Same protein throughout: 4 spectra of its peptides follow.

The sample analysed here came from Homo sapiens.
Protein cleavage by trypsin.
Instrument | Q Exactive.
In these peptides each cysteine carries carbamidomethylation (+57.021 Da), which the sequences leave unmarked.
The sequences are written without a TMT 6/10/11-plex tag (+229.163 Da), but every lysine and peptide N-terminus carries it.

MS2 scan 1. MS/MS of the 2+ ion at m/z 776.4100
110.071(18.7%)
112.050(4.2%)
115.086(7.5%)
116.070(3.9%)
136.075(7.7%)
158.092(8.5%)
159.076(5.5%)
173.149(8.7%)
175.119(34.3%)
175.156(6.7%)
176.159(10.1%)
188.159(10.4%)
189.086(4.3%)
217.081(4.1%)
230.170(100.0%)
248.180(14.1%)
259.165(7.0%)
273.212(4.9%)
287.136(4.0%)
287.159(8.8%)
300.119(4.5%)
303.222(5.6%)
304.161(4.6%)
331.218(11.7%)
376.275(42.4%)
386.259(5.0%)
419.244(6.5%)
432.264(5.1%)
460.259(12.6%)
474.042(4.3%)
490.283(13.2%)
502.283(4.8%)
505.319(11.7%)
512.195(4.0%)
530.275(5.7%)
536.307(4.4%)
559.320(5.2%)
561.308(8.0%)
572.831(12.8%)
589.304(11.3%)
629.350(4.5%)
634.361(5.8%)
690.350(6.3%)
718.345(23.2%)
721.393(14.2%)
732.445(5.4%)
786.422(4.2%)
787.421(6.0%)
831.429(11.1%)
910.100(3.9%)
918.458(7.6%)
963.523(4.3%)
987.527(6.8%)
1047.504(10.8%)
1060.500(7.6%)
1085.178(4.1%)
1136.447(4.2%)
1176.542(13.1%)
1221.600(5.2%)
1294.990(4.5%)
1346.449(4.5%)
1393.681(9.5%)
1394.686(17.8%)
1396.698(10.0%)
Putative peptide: TEEELSEEK
Estimated probability: 99%
Interpreted peaks: 230.170 is cleaved tag, 303.222 is a1, 331.218 is b1, 376.275 is y1, 432.264 is a2, 460.259 is b2, 505.319 is y2, 561.308 is a3, 589.304 is b3, 634.361 is y3, 690.350 is a4, 718.345 is b4, 721.393 is y4, 831.429 is b5, 918.458 is b6, 963.523 is y6, 1047.504 is b7, 1176.542 is b8, 1221.600 is y8

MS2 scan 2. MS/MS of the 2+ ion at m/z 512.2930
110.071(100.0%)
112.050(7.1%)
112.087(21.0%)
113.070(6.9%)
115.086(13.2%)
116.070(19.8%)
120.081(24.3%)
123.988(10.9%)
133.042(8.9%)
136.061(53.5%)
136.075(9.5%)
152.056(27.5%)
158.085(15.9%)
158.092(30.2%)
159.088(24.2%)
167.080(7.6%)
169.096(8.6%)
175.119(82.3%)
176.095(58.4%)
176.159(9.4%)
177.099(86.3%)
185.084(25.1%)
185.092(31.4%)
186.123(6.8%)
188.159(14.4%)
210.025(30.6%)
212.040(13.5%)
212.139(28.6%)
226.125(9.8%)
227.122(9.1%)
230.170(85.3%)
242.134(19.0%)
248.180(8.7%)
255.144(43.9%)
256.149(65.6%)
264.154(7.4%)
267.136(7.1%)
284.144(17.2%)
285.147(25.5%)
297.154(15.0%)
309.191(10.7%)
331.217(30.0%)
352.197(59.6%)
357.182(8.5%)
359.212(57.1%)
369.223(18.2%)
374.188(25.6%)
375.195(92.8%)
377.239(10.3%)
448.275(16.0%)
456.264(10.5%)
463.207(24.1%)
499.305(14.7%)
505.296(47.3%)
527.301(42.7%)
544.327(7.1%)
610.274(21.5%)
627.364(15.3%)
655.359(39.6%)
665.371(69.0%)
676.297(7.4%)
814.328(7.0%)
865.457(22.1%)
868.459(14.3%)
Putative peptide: EPAQPPR
Estimated probability: 90%
Interpreted peaks: 112.087 is imm. R-NH3, 158.092 is y1-NH3, 175.119 is y1, 230.170 is cleaved tag, 255.144 is y2-NH3, 297.154 is internal PAQ, 331.217 is a1, 352.197 is y3-NH3, 359.212 is b1, 369.223 is y3, 456.264 is b2, 499.305 is a3, 527.301 is b3, 627.364 is a4, 655.359 is b4, 665.371 is y6

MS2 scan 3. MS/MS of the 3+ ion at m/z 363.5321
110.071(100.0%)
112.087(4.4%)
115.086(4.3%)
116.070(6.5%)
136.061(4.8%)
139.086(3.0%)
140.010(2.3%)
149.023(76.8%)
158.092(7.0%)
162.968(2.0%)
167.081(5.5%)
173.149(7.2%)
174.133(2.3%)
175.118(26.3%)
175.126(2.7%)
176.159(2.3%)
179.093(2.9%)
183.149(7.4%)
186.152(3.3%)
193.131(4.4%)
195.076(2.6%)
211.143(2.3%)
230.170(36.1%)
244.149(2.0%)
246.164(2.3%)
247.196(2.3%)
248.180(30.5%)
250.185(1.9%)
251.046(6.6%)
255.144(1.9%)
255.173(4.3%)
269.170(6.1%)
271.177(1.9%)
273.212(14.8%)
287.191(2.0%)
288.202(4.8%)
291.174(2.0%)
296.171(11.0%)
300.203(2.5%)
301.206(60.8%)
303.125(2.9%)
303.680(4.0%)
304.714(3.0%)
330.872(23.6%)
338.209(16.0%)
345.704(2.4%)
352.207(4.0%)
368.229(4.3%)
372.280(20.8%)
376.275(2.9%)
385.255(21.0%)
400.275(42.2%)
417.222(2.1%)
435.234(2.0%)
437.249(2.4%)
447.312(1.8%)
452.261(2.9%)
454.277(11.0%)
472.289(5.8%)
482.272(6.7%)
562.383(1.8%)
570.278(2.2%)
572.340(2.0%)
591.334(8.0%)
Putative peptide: AVHS(+79.97)PIR
Estimated probability: 99%
Interpreted peaks: 110.071 is imm. H, 112.087 is imm. R-NH3, 158.092 is y1-NH3, 175.118 is y1, 183.149 is internal PI-CO, 193.131 is y3²⁺, 211.143 is internal PI, 230.170 is cleaved tag, 269.170 is b3²⁺, 271.177 is y2-NH3, 273.212 is a1, 288.202 is y2, 296.171 is y5-H3PO4²⁺, 301.206 is b1, 303.680 is b4-H3PO4²⁺, 330.872 is precursor-H3PO4³⁺, 345.704 is y6-H3PO4²⁺, 352.207 is b5-H3PO4²⁺, 368.229 is y3-NH3, 372.280 is a2, 385.255 is y3, 400.275 is b2, 454.277 is y4-H3PO4, 591.334 is y5-H3PO4

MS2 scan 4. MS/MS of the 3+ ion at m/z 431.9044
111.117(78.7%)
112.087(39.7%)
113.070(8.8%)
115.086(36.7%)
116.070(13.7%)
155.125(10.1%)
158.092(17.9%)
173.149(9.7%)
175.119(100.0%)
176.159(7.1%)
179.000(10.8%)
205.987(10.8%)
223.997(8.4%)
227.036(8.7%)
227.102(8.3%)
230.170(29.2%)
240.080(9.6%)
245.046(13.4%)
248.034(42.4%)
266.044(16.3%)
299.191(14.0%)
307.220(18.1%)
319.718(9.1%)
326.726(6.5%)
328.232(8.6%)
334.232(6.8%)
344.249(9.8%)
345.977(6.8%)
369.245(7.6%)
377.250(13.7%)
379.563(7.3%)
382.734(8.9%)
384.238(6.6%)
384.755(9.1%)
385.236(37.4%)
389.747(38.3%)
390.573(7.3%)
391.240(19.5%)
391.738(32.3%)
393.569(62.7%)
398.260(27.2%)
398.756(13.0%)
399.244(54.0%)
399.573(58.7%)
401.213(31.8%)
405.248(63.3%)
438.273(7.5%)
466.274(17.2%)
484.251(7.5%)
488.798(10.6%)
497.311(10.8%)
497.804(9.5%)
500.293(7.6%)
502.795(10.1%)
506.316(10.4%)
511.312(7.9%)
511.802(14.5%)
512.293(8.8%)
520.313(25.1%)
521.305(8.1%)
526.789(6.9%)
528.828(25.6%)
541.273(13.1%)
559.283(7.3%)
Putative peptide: RLRGT(+79.97)PER
Estimated probability: 99%
Interpreted peaks: 112.087 is imm. R-NH3, 158.092 is y1-NH3, 175.119 is y1, 230.170 is cleaved tag, 319.718 is b3-NH3²⁺, 328.232 is b3²⁺, 398.260 is b5-H3PO4²⁺, 399.244 is precursor-H3PO4³⁺, 401.213 is y3, 484.251 is y4-H3PO4, 511.312 is b7-H3PO4²⁺, 541.273 is y5-H3PO4

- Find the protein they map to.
  [F-actin]-monooxygenase MICAL3 (MICAL3, Q7RTP6).